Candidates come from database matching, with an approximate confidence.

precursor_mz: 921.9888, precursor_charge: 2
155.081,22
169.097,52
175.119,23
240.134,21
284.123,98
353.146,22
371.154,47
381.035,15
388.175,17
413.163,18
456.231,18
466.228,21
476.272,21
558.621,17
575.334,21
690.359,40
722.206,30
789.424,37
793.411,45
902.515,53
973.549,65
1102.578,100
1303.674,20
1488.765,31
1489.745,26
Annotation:
* 476.272 = y4
* 575.334 = y5 +V
* 690.359 = y6 +D
* 789.424 = y7 +V
* 902.515 = y8 +L
* 973.549 = y9 +A
* 1102.578 = y10 +E
* 1488.765 = y14
* 793.411 = y15^2 +P
* 169.097 = b2-H2O
* 240.134 = b3-H2O
* 155.081 = int. PG
* 284.123 = int. PGE
* 371.154 = int. PGES
Leading candidate: VSAPGESIEALVDVSELK
Probability correct: 99%
Mass error: +0.4 ppm | Backbone bonds with an ion: 9 of 17 | Source protein: Protein AHNAK2 (AHNAK2, Q8IVF2) | Residues: 2660-2677

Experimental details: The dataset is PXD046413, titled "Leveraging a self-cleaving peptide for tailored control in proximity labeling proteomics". Organism(s): Homo sapiens. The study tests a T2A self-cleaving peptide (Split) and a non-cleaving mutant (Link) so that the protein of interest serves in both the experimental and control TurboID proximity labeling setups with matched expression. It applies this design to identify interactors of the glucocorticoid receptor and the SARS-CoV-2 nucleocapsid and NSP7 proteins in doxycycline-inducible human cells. Experimental condition: material: cells; extract: streptavidin pull-down of biotinylated proteins. Cleaved with trypsin. The data come from Q Exactive HF. Where isotope peaks gave a fragment's charge, it was converted to its singly charged m/z.